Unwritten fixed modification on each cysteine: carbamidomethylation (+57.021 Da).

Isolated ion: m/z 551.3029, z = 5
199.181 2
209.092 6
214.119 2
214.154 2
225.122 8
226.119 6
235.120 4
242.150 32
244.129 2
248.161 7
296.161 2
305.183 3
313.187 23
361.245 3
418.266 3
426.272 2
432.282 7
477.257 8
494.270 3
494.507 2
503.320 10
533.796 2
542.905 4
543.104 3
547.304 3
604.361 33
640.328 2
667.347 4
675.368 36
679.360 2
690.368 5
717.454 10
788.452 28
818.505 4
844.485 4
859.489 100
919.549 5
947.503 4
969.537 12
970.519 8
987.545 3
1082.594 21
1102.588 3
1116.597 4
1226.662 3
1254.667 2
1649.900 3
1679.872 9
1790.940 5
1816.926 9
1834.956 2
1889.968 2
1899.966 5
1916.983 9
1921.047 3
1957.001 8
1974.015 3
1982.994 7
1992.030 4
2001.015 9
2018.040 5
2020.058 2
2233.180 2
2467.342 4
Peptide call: NKPHVNVGTIGHVDHGK[Carbamyl]TTLTAALTK
Match probability: 0.35
Also possible: something unlisted (0.65)
Explained peaks: 226.119 is b2-NH3, 244.129 is internal TAA, 248.161 is y2, 313.187 is internal VNV, 361.245 is y3, 432.282 is y4, 477.257 is b4, 503.320 is y5, 604.361 is y6, 679.360 is b19^3, 690.368 is b6, 717.454 is y7, 818.505 is y8, 919.549 is y9, 947.503 is b9, 1116.597 is b21-H2O^2, 1254.667 is b12, 1816.926 is b17-NH3, 1916.983 is b18-H2O, 2018.040 is b19-H2O, 2233.180 is b21-NH3

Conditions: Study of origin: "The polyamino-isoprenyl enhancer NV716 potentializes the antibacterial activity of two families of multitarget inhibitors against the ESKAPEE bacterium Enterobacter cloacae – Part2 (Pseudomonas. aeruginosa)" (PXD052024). Biological source: Pseudomonas aeruginosa BWHPSA046. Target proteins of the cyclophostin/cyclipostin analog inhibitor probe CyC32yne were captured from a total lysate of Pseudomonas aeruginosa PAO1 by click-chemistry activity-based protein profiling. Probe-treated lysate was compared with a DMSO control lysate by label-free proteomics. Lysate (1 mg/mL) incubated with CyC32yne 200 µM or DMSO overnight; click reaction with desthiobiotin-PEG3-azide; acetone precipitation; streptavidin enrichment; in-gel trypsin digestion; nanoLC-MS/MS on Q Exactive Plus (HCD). Recorded for this sample: strain: PAO1; material: total cell lysate; extract: streptavidin enrichment of desthiobiotin-clicked proteins. Enzyme used for proteolysis: trypsin. Measurements were performed with Q Exactive Plus as the instrument. The peak lists were processed by MaxQuant, which moves fragments of known charge to their 1+ m/z.